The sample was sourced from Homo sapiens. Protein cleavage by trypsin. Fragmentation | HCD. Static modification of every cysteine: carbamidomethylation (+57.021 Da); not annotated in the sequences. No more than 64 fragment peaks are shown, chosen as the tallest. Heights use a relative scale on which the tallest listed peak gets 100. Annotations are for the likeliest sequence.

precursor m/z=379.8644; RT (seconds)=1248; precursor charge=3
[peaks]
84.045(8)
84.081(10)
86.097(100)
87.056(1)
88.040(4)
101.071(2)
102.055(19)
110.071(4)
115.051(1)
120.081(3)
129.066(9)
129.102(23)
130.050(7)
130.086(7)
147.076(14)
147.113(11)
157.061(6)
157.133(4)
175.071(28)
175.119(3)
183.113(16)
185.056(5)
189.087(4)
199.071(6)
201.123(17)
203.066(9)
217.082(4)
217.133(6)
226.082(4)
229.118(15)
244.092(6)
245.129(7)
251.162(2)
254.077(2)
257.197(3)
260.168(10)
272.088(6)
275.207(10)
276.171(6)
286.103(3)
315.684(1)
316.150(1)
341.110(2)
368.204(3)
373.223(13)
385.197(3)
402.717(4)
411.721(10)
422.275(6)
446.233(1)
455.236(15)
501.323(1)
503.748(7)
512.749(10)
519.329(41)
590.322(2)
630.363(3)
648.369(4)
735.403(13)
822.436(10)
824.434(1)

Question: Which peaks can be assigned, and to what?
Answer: y1 +K 147.113, y2 +K 275.207, y3 +F 422.275, y4 +P 519.329, y4++ 260.168, y5 +E 648.369, y6 +S 735.403, y6++ 368.204, y7 +S 822.436, y7++ 411.721, y8++ +S 455.236, y9++ +D 512.749, b2 +LD 229.118, b3 +S 316.150, y1-H2O 129.102, y1-NH3 130.086, y2-H2O 257.197, y5-H2O 630.363, y5-H2O++ 315.684, y7-H2O++ 402.717, y8-H2O++ 446.233, y9-H2O++ 503.748, a2 201.123, SS-CO internal 147.076, SS-H2O internal 157.061, SS internal 175.071, DS-H2O internal 185.056, SE-CO internal 189.087, SE-H2O internal 199.071, DS internal 203.066, SE internal 217.082, PF-CO internal 217.133, PF internal 245.129, FK internal 276.171, PFK internal 373.223, immonium E-H2O 84.045, immonium K-NH3 84.081, immonium L/I 86.097, immonium D 88.040, immonium E 102.055, immonium F 120.081

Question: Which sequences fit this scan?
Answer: {"LDSSSEPFKK": "99%"}